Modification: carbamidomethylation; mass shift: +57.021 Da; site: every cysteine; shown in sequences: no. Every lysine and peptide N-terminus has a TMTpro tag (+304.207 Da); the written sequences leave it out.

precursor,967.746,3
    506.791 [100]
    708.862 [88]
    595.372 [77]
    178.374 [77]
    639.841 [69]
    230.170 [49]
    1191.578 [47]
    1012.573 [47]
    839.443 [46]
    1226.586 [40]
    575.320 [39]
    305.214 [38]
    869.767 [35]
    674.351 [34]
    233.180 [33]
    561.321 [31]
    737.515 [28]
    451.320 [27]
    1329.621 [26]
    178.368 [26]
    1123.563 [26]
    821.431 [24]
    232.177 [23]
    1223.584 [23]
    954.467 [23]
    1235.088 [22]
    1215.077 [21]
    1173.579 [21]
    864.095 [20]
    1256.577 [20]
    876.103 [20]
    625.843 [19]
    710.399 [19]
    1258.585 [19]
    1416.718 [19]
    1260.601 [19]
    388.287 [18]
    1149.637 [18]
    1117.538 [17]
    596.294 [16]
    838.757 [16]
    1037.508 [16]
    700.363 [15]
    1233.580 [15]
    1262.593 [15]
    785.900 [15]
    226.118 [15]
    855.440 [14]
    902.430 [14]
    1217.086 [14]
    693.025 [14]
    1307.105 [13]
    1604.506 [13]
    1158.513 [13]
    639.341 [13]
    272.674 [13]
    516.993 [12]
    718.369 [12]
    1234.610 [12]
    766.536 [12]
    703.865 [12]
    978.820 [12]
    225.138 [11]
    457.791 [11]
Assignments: b3++ at 506.791, y3 at 595.372, b5++ at 639.841, y9-H3PO4 at 1191.578, b3 at 1012.573, y5 at 839.443, b4++ at 575.320, whole tag at 305.214, b6-H3PO4++ at 674.351, b1 at 737.515, y5-H2O at 821.431, y6 at 954.467, y4 at 710.399, b4 at 1149.637, y9-H3PO4++ at 596.294, y7-H3PO4 at 1037.508
Rank 1: KCDHES(ph)S(ph)PGT(ph)DEDKSG
ID confidence: high
Could also be: none
Molecular formula: C91[13C]21H183N24[15N]6O50P3S | Calculated monoisotopic mass: 2900.2160 Da | Explained intensity: 38% | Backbone bonds with an ion: 8 of 15 | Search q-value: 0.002

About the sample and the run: Biological source: Mus musculus. Mouse pancreas tissue from a KRAS G12D PanIN model was analysed to study the role of BCKDK and BCKDH complex loss in pancreatic neoplasia. Phosphopeptides were enriched and quantified with TMT 16-plex labelling. Recorded for this sample: material: pancreas tissue; extract: phosphopeptide enrichment (Fe-NTA). The proteins were cleaved with trypsin. Tandem mass spectra were obtained on Orbitrap Fusion Lumos by means of HCD fragmentation.